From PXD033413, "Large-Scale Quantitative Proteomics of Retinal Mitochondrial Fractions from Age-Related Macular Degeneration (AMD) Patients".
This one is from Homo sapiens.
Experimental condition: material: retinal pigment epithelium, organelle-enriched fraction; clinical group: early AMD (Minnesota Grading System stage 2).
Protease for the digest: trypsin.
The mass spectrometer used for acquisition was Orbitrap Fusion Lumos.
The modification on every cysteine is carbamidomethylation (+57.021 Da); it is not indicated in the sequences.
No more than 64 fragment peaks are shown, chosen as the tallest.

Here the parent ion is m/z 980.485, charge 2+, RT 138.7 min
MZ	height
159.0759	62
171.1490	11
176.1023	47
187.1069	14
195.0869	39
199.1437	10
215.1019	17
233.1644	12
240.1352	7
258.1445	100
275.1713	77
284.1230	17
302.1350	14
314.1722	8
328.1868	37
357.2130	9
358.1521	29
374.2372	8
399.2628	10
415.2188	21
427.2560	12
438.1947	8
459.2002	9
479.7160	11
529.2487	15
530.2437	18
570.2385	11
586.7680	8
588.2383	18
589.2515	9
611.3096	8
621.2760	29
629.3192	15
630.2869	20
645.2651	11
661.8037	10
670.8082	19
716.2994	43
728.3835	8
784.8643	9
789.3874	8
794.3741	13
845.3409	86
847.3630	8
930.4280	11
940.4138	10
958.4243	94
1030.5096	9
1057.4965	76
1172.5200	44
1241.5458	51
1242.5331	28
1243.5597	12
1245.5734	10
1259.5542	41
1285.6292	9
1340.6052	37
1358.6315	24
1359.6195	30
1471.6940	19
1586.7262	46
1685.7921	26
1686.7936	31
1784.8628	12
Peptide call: GHYTEGAELVDSVLDVVR(cit), probability 90%
Mods: citrullination on R18 | Calculated mass: 1958.9585 Da | Share of listed intensity explained: 85% | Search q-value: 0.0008 | Observed mass: 1958.955 Da | Order not shown by the fragments: G1-H2
Peak annotations: 159.0759 is y1-NH3+, 171.1490 is int. VV-CO, 176.1023 is y1+, 187.1069 is int. SV, 195.0869 is b2+, 199.1437 is int. VV, 215.1019 is int. VD, 258.1445 is y2-NH3+, 275.1713 is y2+, 284.1230 is int. VDS-H2O, 302.1350 is int. VDS, 314.1722 is int. AEL, 328.1868 is int. LVD, 357.2130 is y3-NH3+, 358.1521 is b3+, 374.2372 is y3+, 415.2188 is int. LVDS, 427.2560 is int. VLDV, 459.2002 is b4+, 479.7160 is b9++, 529.2487 is b10++, 570.2385 is b5-H2O+, 586.7680 is b11++, 588.2383 is b5+, 621.2760 is b12-H2O++, 630.2869 is b12++, 645.2651 is b6+, 670.8082 is b13-H2O++, 716.2994 is b7+, 784.8643 is b15-H2O++, 845.3409 is b8+, 930.4280 is a9+, 940.4138 is b9-H2O+, 958.4243 is b9+, 1057.4965 is b10+, 1172.5200 is b11+, 1241.5458 is b12-H2O+, 1259.5542 is b12+, 1340.6052 is b13-H2O+, 1358.6315 is b13+, 1471.6940 is b14+, 1586.7262 is b15+, 1685.7921 is b16+, 1686.7936 is b16+ 13C, 1784.8628 is b17+